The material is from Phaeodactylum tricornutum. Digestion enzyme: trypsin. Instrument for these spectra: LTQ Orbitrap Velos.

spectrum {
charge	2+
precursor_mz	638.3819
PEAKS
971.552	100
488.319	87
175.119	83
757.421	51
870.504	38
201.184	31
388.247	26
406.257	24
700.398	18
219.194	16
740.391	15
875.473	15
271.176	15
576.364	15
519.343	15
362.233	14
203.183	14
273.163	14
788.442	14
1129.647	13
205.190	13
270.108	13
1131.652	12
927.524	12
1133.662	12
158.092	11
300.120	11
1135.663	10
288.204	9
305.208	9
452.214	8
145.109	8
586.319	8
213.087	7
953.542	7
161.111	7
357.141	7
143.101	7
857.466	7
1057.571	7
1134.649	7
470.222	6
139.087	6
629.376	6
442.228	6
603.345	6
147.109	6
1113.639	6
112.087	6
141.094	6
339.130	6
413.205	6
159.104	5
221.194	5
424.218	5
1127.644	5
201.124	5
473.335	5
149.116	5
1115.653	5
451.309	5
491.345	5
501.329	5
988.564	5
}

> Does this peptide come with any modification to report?
Yes, modified as follows: an iTRAQ 8-plex tag on the N-terminus.

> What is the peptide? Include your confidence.
- (itraq8)-TLGPDSLLR (0.99)

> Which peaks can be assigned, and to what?
mz,ion
112.087,imm. R-17
158.092,y1-17
175.119,y1
201.124,internal SL
213.087,internal PD
270.108,internal GPD
271.176,y2-17
288.204,y2
300.120,internal PDS
357.141,internal GPDS
406.257,b1
413.205,internal PDSL
488.319,y4
491.345,a2
501.329,b2-18
519.343,b2
576.364,b3
586.319,y5-17
603.345,y5
629.376,p-18(2+)
700.398,y6
740.391,y7-17
757.421,y7
788.442,b5
857.466,b6-18
870.504,y8
875.473,b6
988.564,b7

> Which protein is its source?
Uncharacterized protein (PTTT1_LOCUS48262, A0A8J9SI53), residues 189 to 197.

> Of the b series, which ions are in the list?
b1, b2, b3, b5, b6 and b7.

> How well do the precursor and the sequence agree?
Taking 638.3823 as the calculated m/z, the error equals -0.7 ppm.

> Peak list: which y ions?
y1, y2, y4, y5, y6, y7 and y8.